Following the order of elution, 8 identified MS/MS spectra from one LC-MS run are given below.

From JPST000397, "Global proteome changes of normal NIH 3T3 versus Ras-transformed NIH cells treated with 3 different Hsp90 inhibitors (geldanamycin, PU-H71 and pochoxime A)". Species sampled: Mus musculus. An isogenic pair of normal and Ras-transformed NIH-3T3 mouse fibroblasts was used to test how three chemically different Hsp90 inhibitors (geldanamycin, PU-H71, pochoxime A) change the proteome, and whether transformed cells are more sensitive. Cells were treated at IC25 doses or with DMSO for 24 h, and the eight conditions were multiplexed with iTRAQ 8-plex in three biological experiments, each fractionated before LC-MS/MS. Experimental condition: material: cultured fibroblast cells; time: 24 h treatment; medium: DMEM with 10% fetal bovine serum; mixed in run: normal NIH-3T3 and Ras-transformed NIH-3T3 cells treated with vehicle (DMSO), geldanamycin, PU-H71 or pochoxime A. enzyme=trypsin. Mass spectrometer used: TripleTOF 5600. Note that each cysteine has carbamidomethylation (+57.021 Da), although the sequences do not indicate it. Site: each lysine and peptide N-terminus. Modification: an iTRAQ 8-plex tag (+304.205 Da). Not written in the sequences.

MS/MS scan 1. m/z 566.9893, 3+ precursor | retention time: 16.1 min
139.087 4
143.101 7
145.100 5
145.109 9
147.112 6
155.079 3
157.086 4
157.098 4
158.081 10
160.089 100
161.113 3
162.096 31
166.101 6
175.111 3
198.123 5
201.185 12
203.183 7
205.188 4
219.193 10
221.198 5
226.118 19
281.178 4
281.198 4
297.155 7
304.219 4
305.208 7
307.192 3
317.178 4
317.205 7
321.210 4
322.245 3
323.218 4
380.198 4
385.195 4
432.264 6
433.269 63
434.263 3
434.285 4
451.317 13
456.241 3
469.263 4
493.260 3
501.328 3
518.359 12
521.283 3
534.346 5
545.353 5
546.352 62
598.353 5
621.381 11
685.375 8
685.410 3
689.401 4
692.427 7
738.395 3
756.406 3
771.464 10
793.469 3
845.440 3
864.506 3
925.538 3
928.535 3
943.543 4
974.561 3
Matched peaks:
* 451.317 = y(1)
* 598.353 = y(2)
* 685.375 = y(3)
* 433.269 = b(1)
* 546.352 = b(2)
* 771.464 = b(4)
* 943.543 = b(6)
* 434.285 = y(1)-NH3
* 621.381 = y(3)-CH4SO
* 793.469 = y(5)-CH4SO
* 864.506 = y(6)-CH4SO
* 456.241 = y(6)-NH3^2
* 925.538 = b(6)-H2O
* 518.359 = a(2)
* 297.155 = internal PQA
* 305.208 = cleaved tag
Leading candidate: QIPQATASM(ox)K (0.99)
Modified residues: oxidation on M9 | Precursor mass error: -7.9 ppm | Bond coverage: 7 of 9

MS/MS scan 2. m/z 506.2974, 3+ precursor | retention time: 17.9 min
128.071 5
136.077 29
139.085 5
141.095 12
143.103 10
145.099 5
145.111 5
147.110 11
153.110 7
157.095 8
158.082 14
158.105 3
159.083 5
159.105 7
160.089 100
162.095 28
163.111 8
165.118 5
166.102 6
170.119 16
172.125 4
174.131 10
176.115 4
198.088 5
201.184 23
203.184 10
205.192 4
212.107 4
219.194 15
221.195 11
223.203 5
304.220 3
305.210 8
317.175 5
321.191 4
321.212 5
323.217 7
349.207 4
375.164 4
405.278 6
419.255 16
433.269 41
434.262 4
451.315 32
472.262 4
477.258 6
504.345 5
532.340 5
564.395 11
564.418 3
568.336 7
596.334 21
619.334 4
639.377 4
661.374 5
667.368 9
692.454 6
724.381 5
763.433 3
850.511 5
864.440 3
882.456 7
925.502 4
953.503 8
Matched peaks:
* 451.315 = y(1)
* 564.395 = y(2)
* 692.454 = y(4)
* 850.511 = y(6)
* 433.269 = b(1)
* 596.334 = b(2)
* 667.368 = b(3)
* 724.381 = b(4)
* 882.456 = b(6)
* 953.503 = b(7)
* 864.440 = b(6)-H2O
* 405.278 = a(1)
* 568.336 = a(2)
* 639.377 = a(3)
* 925.502 = a(7)
* 136.077 = imm. Y
* 305.210 = cleaved tag
Leading candidate: QYAGTGALK (0.99)
Modified residues: only the fixed ones | Precursor mass error: -11.0 ppm | Bond coverage: 8 of 8

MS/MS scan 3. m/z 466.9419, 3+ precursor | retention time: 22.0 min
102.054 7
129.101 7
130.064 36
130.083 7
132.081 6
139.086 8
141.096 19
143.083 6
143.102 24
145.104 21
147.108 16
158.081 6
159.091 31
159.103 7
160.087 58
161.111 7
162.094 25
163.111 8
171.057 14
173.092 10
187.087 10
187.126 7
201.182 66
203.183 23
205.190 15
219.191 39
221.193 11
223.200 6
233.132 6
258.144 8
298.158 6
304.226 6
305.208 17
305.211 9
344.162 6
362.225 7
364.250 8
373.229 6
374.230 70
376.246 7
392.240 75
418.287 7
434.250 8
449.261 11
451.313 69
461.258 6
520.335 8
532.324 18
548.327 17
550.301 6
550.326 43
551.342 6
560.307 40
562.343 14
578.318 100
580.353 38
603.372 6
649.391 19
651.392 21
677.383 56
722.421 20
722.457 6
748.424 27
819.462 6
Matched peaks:
* 451.313 = y(1)
* 580.353 = y(2)
* 651.392 = y(3)
* 722.421 = y(4)
* 392.240 = b(1)
* 578.318 = b(2)
* 677.383 = b(3)
* 748.424 = b(4)
* 819.462 = b(5)
* 562.343 = y(2)-H2O
* 560.307 = b(2)-H2O
* 364.250 = a(1)
* 550.326 = a(2)
* 649.391 = a(3)
* 461.258 = precursor-NH3^3
* 102.054 = imm. E
* 159.091 = imm. W
* 305.208 = cleaved tag
Leading candidate: SWVAAEK (0.99)
Modified residues: only the fixed ones | Precursor mass error: -6.4 ppm | Bond coverage: 6 of 6

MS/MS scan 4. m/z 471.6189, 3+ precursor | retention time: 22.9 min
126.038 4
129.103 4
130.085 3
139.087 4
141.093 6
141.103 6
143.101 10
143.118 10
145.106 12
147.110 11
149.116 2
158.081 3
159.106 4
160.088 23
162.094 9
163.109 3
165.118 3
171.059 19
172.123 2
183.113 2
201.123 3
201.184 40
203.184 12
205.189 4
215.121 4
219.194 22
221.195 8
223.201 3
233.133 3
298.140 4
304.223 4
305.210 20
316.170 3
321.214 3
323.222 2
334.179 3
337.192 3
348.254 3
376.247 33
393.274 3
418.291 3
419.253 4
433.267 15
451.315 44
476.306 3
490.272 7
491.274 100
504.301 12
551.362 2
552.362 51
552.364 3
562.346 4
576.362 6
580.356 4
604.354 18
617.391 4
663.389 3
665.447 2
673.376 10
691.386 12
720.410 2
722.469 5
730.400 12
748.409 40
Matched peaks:
* 451.315 = y(1)
* 552.364 = y(2)
* 665.447 = y(3)
* 722.469 = y(4)
* 376.247 = b(1)
* 491.274 = b(2)
* 604.354 = b(3)
* 691.386 = b(4)
* 748.409 = b(5)
* 673.376 = b(4)-H2O
* 730.400 = b(5)-H2O
* 348.254 = a(1)
* 576.362 = a(3)
* 663.389 = a(4)
* 720.410 = a(5)
* 183.113 = internal LS-H2O
* 201.123 = internal LS
* 305.210 = cleaved tag
Leading candidate: ADLSGITK (0.99)
Modified residues: only the fixed ones | Precursor mass error: -10.4 ppm | Bond coverage: 7 of 7

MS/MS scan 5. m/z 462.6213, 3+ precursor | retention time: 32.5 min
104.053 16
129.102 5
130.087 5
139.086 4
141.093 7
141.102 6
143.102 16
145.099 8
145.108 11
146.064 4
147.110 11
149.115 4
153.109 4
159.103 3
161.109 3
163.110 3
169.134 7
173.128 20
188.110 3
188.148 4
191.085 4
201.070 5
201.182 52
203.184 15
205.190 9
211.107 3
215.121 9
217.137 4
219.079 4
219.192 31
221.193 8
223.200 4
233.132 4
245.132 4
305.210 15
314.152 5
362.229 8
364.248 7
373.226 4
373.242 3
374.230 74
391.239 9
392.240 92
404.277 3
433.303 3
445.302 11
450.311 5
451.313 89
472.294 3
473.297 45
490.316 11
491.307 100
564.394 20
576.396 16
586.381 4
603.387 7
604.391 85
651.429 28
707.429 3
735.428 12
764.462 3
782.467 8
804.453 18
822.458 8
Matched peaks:
* 451.313 = y(1)
* 564.394 = y(2)
* 651.429 = y(3)
* 782.467 = y(4)
* 392.240 = b(1)
* 491.307 = b(2)
* 604.391 = b(3)
* 735.428 = b(4)
* 822.458 = b(5)
* 433.303 = y(1)-H2O
* 764.462 = y(4)-H2O
* 473.297 = b(2)-H2O
* 586.381 = b(3)-H2O
* 804.453 = b(5)-H2O
* 364.248 = a(1)
* 576.396 = a(3)
* 707.429 = a(4)
* 219.079 = internal MS
* 104.053 = imm. M
* 305.210 = cleaved tag
Leading candidate: SVLMSLK (0.99)
Modified residues: only the fixed ones | Precursor mass error: -11.0 ppm | Bond coverage: 6 of 6

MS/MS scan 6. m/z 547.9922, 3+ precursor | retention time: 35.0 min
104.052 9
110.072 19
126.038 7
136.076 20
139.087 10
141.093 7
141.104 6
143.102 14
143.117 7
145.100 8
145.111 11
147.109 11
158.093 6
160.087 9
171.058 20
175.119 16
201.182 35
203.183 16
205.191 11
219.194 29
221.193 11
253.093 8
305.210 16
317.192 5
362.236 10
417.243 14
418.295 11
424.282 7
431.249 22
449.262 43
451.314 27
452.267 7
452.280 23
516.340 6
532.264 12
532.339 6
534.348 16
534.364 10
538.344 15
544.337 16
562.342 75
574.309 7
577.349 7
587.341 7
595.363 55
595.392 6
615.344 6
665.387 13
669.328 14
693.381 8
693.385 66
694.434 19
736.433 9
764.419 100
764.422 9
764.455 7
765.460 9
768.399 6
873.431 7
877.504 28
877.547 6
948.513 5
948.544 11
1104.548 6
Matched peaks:
* 451.314 = y(1)
* 538.344 = y(2)
* 595.363 = y(3)
* 694.434 = y(4)
* 449.262 = b(2)
* 562.342 = b(3)
* 693.385 = b(4)
* 764.422 = b(5)
* 877.504 = b(6)
* 948.544 = b(7)
* 431.249 = b(2)-H2O
* 544.337 = b(3)-H2O
* 534.348 = a(3)
* 665.387 = a(4)
* 104.052 = imm. M
* 305.210 = cleaved tag
Leading candidate: GSIMALAVGSK (0.99)
Modified residues: only the fixed ones | Precursor mass error: -12.0 ppm | Bond coverage: 9 of 10

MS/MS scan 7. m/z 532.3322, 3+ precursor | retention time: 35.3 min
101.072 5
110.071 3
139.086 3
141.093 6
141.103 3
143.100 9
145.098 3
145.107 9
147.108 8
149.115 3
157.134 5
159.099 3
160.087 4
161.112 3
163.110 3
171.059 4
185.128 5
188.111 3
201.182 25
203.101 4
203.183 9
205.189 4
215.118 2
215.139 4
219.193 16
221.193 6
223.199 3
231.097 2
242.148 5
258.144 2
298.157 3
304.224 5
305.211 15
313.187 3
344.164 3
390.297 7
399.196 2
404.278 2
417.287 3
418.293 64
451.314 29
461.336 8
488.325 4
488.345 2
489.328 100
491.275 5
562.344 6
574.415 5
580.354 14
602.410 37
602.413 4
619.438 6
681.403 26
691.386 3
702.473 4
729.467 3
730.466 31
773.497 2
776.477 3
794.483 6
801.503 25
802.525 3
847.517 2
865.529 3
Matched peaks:
* 451.314 = y(1)
* 580.354 = y(2)
* 681.403 = y(3)
* 794.483 = y(4)
* 865.529 = y(5)
* 418.293 = b(1)
* 489.328 = b(2)
* 602.413 = b(3)
* 730.466 = b(4)
* 801.503 = b(5)
* 562.344 = y(2)-H2O
* 776.477 = y(4)-H2O
* 847.517 = y(5)-H2O
* 390.297 = a(1)
* 461.336 = a(2)
* 574.415 = a(3)
* 702.473 = a(4)
* 157.134 = internal AL-CO
* 185.128 = internal AL
* 203.101 = internal TE-CO
* 215.139 = internal LT
* 231.097 = internal TE
* 242.148 = internal LQ
* 305.211 = cleaved tag
Leading candidate: LALQALTEK (0.99)
Modified residues: only the fixed ones | Precursor mass error: -10.5 ppm | Bond coverage: 8 of 8

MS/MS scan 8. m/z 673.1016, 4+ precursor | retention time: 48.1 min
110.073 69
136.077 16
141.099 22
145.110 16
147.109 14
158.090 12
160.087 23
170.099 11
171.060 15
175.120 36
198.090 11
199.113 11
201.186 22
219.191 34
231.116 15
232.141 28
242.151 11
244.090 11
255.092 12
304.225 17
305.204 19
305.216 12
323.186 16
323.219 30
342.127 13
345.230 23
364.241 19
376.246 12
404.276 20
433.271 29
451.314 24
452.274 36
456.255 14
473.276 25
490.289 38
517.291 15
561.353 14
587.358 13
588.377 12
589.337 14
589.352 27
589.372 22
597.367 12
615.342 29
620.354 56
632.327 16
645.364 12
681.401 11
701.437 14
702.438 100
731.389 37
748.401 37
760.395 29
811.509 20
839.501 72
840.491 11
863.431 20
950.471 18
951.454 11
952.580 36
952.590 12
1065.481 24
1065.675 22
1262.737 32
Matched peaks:
* 175.120 = y(1)
* 232.141 = y(2)
* 345.230 = y(3)
* 473.276 = y(4)
* 620.354 = y(5)
* 748.401 = y(6)
* 863.431 = y(7)
* 950.471 = y(8)
* 1065.481 = y(9)
* 433.271 = b(1)
* 490.289 = b(2)
* 589.352 = b(3)
* 702.438 = b(4)
* 839.501 = b(5)
* 952.590 = b(6)
* 1065.675 = b(7)
* 597.367 = b(8)^2
* 158.090 = y(1)-NH3
* 456.255 = y(4)-NH3
* 731.389 = y(6)-NH3
* 1262.737 = b(9)-H2O
* 681.401 = b(10)-H2O^2
* 811.509 = a(5)
* 242.151 = internal LQ
* 244.090 = internal DQ
* 110.073 = imm. H
Leading candidate: QGVLHLLQSVNMDSDQFQLGR (0.99)
Modified residues: only the fixed ones | Precursor mass error: -7.0 ppm | Bond coverage: 17 of 20